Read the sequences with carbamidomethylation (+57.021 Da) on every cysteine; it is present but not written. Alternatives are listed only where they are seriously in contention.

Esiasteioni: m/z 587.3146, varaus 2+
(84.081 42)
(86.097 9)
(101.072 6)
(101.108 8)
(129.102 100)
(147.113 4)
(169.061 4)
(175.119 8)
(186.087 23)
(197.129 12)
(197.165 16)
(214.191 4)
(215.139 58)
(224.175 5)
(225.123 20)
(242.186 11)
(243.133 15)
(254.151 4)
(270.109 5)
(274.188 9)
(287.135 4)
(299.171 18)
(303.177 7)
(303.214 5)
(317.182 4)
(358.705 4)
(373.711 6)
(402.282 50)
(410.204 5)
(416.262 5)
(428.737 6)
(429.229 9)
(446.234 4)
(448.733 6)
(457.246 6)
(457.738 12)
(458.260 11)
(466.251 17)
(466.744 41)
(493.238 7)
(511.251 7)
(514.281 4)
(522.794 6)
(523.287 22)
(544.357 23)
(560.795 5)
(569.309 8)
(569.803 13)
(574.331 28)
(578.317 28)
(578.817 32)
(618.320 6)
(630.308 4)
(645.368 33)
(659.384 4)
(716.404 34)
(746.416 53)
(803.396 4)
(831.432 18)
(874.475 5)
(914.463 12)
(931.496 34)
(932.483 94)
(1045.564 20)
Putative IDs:
  ELGQTAGDVRK | confident
Mods: none
Calculated mass: 1172.6149 Da
Precursor error: -0.3 ppm
Intensity explained: 54%
Species: Frankia alni
Neutral mass: 1172.615 Da
Marked peaks: Imm-K-NH3 84.081 | Imm-L/I 86.097 | Imm-Q 101.072 | Imm-K 101.108 | y1-H2O 129.102 | y1 147.113 | a2 215.139 | b2-H2O 225.123 | b2 243.133 | internal GQT 287.135 | internal LGQ 299.171 | y2 303.214 | y7++ 373.711 | y3 402.282 | b4-H2O 410.204 | y8-H2O++ 428.737 | y8-NH3++ 429.229 | y9-H2O++ 457.246 | y9-NH3++ 457.738 | y9++ 466.251 | b5-H2O 511.251 | y10-NH3++ 514.281 | y10++ 522.794 | y5 574.331 | y6 645.368 | y7 746.416 | y8 874.475 | y9-NH3 914.463 | y9 931.496
Probably mixed in: KITDGDKLAGR, 2+, precursor 587.33. Ions: y1 175.119 | b2 242.186 | y3 303.177 | y4 416.262 | b4 458.260 | y5 544.357 | b6 630.308 | y6 659.384 | y7 716.404 | y8 831.432 | y9 932.483 | y10 1045.564

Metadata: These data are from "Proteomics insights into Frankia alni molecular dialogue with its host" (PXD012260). The sample originates from Frankia alni ACN14a. Peptides were produced with trypsin as the protease. Measured on Q Exactive.